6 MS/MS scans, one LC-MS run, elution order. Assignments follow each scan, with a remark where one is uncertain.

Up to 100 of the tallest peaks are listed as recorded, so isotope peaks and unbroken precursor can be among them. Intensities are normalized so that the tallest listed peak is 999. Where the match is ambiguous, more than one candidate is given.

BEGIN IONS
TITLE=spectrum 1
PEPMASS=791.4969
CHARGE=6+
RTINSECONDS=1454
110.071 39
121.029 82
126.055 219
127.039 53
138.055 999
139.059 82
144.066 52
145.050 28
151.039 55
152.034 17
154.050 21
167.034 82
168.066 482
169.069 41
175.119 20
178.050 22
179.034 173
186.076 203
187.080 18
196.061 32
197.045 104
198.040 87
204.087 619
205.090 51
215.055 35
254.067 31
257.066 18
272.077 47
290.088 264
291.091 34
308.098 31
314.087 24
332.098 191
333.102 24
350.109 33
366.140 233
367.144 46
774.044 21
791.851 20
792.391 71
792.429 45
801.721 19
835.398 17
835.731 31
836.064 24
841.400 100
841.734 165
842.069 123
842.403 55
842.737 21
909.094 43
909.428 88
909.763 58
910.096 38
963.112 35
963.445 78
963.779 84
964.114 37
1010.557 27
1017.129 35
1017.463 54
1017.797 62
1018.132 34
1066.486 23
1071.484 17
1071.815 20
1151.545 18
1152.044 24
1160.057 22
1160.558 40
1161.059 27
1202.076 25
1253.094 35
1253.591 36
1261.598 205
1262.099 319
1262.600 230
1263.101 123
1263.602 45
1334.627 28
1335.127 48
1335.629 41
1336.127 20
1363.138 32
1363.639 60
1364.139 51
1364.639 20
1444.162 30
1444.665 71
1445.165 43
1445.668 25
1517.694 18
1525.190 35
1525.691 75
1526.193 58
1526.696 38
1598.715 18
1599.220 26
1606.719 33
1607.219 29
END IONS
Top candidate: HSIEHFNN[+2423.8467]NTDHSHLFTLR at M+1 (confidence 0.90)
Order taken from the database: H1-D11, H12-L18
Interpreted peaks: 110.071: imm H | 138.055: HexNAc fragment | 139.059: HexNAc fragment iso1 | 144.066: HexNAc fragment | 168.066: HexNAc-2H2O | 169.069: HexNAc-2H2O iso1 | 175.119: y1 | 186.076: HexNAc-H2O | 187.080: HexNAc-H2O iso1 | 204.087: HexNAc | 205.090: HexNAc iso1 | 290.088: NeuGc-H2O | 291.091: NeuGc-H2O iso1 | 308.098: NeuGc | 366.140: HexHexNAc | 367.144: HexHexNAc iso1 | 841.400: Y1^3 | 841.734: Y1^3 iso1 | 842.069: Y1^3 iso2 | 842.403: Y1^3 iso3 | 909.094: Y2^3 | 909.428: Y2^3 iso1 | 909.763: Y2^3 iso2 | 910.096: Y2^3 iso3 | 963.112: Y3^3 | 963.445: Y3^3 iso1 | 963.779: Y3^3 iso2 | 964.114: Y3^3 iso3 | 1010.557: y8 | 1017.129: Y4^3 | 1017.463: Y4^3 iso1 | 1017.797: Y4^3 iso2 | 1018.132: Y4^3 iso3 | 1160.057: Y0^2 | 1160.558: Y0^2 iso1 | 1161.059: Y0^2 iso2 | 1261.598: Y1^2 | 1262.099: Y1^2 iso1 | 1262.600: Y1^2 iso2 | 1263.101: Y1^2 iso3 | 1334.627: Y1+Fuc^2 | 1335.127: Y1+Fuc^2 iso1 | 1335.629: Y1+Fuc^2 iso2 | 1336.127: Y1+Fuc^2 iso3 | 1363.138: Y2^2 | 1363.639: Y2^2 iso1 | 1364.139: Y2^2 iso2 | 1364.639: Y2^2 iso3 | 1444.162: Y3^2 | 1444.665: Y3^2 iso1 | 1445.165: Y3^2 iso2 | 1445.668: Y3^2 iso3 | 1525.190: Y4^2 | 1525.691: Y4^2 iso1 | 1526.193: Y4^2 iso2 | 1526.696: Y4^2 iso3

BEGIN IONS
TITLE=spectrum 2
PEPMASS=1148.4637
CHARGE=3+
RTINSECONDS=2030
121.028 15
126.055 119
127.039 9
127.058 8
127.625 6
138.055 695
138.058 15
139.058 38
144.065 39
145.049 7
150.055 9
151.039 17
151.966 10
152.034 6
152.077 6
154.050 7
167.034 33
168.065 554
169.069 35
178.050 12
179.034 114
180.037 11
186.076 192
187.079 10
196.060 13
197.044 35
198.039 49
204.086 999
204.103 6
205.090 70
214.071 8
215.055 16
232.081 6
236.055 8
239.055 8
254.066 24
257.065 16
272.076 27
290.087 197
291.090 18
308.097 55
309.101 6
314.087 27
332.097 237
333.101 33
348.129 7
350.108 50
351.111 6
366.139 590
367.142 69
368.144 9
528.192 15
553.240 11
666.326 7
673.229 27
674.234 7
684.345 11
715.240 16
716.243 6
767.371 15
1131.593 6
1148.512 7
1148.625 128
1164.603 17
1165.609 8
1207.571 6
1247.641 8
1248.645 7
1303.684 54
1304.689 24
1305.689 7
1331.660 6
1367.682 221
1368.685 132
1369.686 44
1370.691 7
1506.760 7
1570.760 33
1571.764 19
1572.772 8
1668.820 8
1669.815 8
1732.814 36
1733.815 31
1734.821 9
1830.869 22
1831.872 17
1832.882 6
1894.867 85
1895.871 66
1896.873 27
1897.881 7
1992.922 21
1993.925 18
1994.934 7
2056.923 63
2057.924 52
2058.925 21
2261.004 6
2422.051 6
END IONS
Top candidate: ALN[+2277.7888]VTLSSM[+15.9949]GR at M+1 (confidence 0.90)
Order taken from the database: A1-V4, T5-L6, S7-R11
Interpreted peaks: 138.055: HexNAc fragment | 139.058: HexNAc fragment iso1 | 144.065: HexNAc fragment | 168.065: HexNAc-2H2O | 169.069: HexNAc-2H2O iso1 | 186.076: HexNAc-H2O | 187.079: HexNAc-H2O iso1 | 204.086: HexNAc | 205.090: HexNAc iso1 | 290.087: NeuGc-H2O | 291.090: NeuGc-H2O iso1 | 308.097: NeuGc | 309.101: NeuGc iso1 | 366.139: HexHexNAc | 367.142: HexHexNAc iso1 | 368.144: HexHexNAc iso2 | 528.192: Hex2HexNAc | 553.240: y5 | 684.345: Y1^2 | 767.371: y7 | 1164.603: Y0 | 1165.609: Y0 iso1 | 1367.682: Y1 | 1368.685: Y1 iso1 | 1369.686: Y1 iso2 | 1370.691: Y1 iso3 | 1570.760: Y2 | 1571.764: Y2 iso1 | 1572.772: Y2 iso2 | 1732.814: Y3 | 1733.815: Y3 iso1 | 1734.821: Y3 iso2 | 1894.867: Y4 | 1895.871: Y4 iso1 | 1896.873: Y4 iso2 | 1897.881: Y4 iso3 | 2056.923: Y5 | 2057.924: Y5 iso1 | 2058.925: Y5 iso2

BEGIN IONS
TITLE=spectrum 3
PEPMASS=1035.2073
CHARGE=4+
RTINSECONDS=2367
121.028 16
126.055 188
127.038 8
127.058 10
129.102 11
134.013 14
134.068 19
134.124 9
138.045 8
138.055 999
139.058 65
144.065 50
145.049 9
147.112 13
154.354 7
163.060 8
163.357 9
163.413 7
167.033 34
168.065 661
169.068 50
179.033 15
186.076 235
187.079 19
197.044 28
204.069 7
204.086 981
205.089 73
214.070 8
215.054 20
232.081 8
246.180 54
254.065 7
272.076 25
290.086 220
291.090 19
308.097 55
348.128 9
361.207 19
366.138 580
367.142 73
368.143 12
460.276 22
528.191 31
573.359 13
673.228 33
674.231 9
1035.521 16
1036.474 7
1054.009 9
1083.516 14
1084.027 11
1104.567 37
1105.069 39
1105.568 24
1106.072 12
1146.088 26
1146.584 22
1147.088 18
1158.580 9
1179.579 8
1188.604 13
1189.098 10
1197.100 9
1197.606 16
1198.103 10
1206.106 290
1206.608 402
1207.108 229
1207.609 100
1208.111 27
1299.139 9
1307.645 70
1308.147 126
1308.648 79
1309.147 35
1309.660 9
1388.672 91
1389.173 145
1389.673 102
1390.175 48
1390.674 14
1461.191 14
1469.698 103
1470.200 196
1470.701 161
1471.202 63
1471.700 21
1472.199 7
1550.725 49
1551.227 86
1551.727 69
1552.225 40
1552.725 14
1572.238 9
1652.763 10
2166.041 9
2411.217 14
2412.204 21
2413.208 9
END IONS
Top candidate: IN[+1929.6719]VSYTGERPSSNMVIVDVK (confidence 0.90)
Precursor mass error: +0.6 ppm | Order taken from the database: I1-V15
Interpreted peaks: 129.102: y1-18 | 138.055: HexNAc fragment | 139.058: HexNAc fragment iso1 | 144.065: HexNAc fragment | 147.112: y1 | 168.065: HexNAc-2H2O | 169.068: HexNAc-2H2O iso1 | 186.076: HexNAc-H2O | 187.079: HexNAc-H2O iso1 | 204.086: HexNAc | 205.089: HexNAc iso1 | 246.180: y2 | 290.086: NeuGc-H2O | 291.090: NeuGc-H2O iso1 | 308.097: NeuGc | 361.207: y3 | 366.138: HexHexNAc | 367.142: HexHexNAc iso1 | 368.143: HexHexNAc iso2 | 460.276: y4 | 528.191: Hex2HexNAc | 573.359: y5 | 1104.567: Y0^2 | 1105.069: Y0^2 iso1 | 1105.568: Y0^2 iso2 | 1106.072: Y0^2 iso3 | 1206.106: Y1^2 | 1206.608: Y1^2 iso1 | 1207.108: Y1^2 iso2 | 1207.609: Y1^2 iso3 | 1307.645: Y2^2 | 1308.147: Y2^2 iso1 | 1308.648: Y2^2 iso2 | 1309.147: Y2^2 iso3 | 1388.672: Y3^2 | 1389.173: Y3^2 iso1 | 1389.673: Y3^2 iso2 | 1390.175: Y3^2 iso3 | 1469.698: Y4^2 | 1470.200: Y4^2 iso1 | 1470.701: Y4^2 iso2 | 1471.202: Y4^2 iso3 | 1550.725: Y5^2 | 1551.227: Y5^2 iso1 | 1551.727: Y5^2 iso2 | 1552.225: Y5^2 iso3 | 2411.217: Y1 | 2412.204: Y1 iso1 | 2413.208: Y1 iso2

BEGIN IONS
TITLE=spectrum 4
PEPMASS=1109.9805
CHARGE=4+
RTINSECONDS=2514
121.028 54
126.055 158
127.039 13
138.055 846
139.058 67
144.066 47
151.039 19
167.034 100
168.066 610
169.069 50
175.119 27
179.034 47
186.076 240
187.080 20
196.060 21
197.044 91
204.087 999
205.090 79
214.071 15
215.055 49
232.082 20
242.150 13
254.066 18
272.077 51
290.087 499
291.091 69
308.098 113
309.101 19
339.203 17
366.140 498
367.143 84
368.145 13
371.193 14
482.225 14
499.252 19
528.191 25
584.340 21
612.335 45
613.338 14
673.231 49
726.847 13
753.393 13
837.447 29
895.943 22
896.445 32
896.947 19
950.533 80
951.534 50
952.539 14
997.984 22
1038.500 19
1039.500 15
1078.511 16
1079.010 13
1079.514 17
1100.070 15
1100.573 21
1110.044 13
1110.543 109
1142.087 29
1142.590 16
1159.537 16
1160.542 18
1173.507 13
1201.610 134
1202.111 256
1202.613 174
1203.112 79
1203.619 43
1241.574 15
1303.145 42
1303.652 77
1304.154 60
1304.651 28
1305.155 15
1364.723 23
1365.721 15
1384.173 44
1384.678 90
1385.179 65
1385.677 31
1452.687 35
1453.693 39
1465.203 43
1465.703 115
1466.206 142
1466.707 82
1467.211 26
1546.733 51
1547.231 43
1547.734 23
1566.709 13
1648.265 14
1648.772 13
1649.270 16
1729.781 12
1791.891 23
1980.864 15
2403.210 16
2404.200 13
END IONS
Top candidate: LQEGALPQLPPGYPPHSGAN[+2236.7623]R at M+1 (confidence 0.90)
Order taken from the database: L1-Q2, G4-A5, P7-Q8, P10-Y13, P14-N20
Interpreted peaks: 138.055: HexNAc fragment | 139.058: HexNAc fragment iso1 | 144.066: HexNAc fragment | 168.066: HexNAc-2H2O | 169.069: HexNAc-2H2O iso1 | 175.119: y1 | 186.076: HexNAc-H2O | 187.080: HexNAc-H2O iso1 | 204.087: HexNAc | 205.090: HexNAc iso1 | 242.150: b2 | 290.087: NeuGc-H2O | 291.091: NeuGc-H2O iso1 | 308.098: NeuGc | 309.101: NeuGc iso1 | 339.203: int. LPQ | 366.140: HexHexNAc | 367.143: HexHexNAc iso1 | 368.145: HexHexNAc iso2 | 371.193: b3 | 482.225: b5-17 | 499.252: b5 | 528.191: Hex2HexNAc | 584.340: a6 | 612.335: b6 | 613.338: b6 iso1 | 837.447: b8 | 950.533: b9 | 951.534: b9 iso1 | 952.539: b9 iso2 | 1100.070: Y0^2 | 1100.573: Y0^2 iso1 | 1201.610: Y1^2 | 1202.111: Y1^2 iso1 | 1202.613: Y1^2 iso2 | 1203.112: Y1^2 iso3 | 1303.145: Y2^2 | 1303.652: Y2^2 iso1 | 1304.154: Y2^2 iso2 | 1304.651: Y2^2 iso3 | 1364.723: b13 | 1365.721: b13 iso1 | 1384.173: Y3^2 | 1384.678: Y3^2 iso1 | 1385.179: Y3^2 iso2 | 1385.677: Y3^2 iso3 | 1465.203: Y4^2 | 1465.703: Y4^2 iso1 | 1466.206: Y4^2 iso2 | 1466.707: Y4^2 iso3

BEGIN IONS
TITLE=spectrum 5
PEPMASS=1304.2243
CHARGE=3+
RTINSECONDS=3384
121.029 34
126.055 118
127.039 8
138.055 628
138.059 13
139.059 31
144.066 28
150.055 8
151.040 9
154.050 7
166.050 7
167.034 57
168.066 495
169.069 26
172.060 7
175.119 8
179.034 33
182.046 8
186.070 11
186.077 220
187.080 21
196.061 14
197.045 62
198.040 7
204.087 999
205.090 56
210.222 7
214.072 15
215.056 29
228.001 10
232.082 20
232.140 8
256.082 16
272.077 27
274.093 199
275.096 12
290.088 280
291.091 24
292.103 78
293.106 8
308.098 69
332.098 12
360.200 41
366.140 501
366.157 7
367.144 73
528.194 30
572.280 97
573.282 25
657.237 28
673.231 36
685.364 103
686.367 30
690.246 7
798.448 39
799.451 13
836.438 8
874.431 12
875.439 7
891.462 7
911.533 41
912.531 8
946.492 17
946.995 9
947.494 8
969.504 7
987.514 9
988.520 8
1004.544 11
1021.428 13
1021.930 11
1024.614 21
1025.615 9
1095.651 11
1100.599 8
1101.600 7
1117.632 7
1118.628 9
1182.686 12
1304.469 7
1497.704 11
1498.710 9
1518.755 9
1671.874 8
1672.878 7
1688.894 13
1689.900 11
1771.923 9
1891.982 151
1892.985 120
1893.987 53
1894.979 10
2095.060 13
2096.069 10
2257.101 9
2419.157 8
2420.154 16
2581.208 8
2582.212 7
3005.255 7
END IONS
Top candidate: YTGN[+2220.7674]ASALLILPDQGR at M+1 (confidence 0.90)
Order taken from the database: Y1-A5, P12-D13, Q14-R16
Interpreted peaks: 138.055: HexNAc fragment | 139.059: HexNAc fragment iso1 | 144.066: HexNAc fragment | 168.066: HexNAc-2H2O | 169.069: HexNAc-2H2O iso1 | 186.077: HexNAc-H2O | 187.080: HexNAc-H2O iso1 | 204.087: HexNAc | 205.090: HexNAc iso1 | 274.093: NeuAc-H2O | 275.096: NeuAc-H2O iso1 | 290.088: NeuGc-H2O | 291.091: NeuGc-H2O iso1 | 292.103: NeuAc | 293.106: NeuAc iso1 | 308.098: NeuGc | 360.200: y3 | 366.140: HexHexNAc | 367.144: HexHexNAc iso1 | 528.194: Hex2HexNAc | 572.280: y5 | 573.282: y5 iso1 | 657.237: HexHexNAcNeuAc | 685.364: y6 | 686.367: y6 iso1 | 798.448: y7 | 799.451: y7 iso1 | 874.431: b9-17 | 875.439: b9-17 iso1 | 911.533: y8 | 912.531: y8 iso1 | 946.492: Y1^2 | 946.995: Y1^2 iso1 | 947.494: Y1^2 iso2 | 1004.544: b10 | 1024.614: y9 | 1025.615: y9 iso1 | 1095.651: y10 | 1182.686: y11 | 1688.894: Y0 | 1689.900: Y0 iso1 | 1891.982: Y1 | 1892.985: Y1 iso1 | 1893.987: Y1 iso2 | 1894.979: Y1 iso3 | 2095.060: Y2 | 2096.069: Y2 iso1

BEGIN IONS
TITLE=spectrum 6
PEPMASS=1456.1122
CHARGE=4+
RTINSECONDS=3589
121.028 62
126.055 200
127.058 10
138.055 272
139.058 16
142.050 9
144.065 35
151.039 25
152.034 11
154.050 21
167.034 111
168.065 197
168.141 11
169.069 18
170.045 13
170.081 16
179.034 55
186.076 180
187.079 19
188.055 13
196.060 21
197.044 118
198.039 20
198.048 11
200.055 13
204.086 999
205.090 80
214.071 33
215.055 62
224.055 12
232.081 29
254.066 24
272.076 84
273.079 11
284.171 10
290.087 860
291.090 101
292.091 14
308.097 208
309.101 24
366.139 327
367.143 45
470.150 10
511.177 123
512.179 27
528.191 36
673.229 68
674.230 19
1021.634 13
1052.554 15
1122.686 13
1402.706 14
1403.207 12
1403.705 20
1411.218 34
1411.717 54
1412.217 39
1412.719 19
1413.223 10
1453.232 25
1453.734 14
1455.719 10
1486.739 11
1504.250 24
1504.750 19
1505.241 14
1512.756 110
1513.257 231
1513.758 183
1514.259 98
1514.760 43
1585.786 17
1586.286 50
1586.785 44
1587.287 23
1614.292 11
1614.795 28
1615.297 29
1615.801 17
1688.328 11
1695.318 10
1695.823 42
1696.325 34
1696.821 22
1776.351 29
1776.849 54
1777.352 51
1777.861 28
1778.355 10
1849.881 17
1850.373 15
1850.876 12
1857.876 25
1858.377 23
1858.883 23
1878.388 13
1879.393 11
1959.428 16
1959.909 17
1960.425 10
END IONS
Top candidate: unassigned

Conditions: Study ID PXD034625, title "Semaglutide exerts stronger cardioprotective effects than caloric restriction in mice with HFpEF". Biological source: Mus musculus. For digestion, trypsin was used. Fragmentation was done with HCD.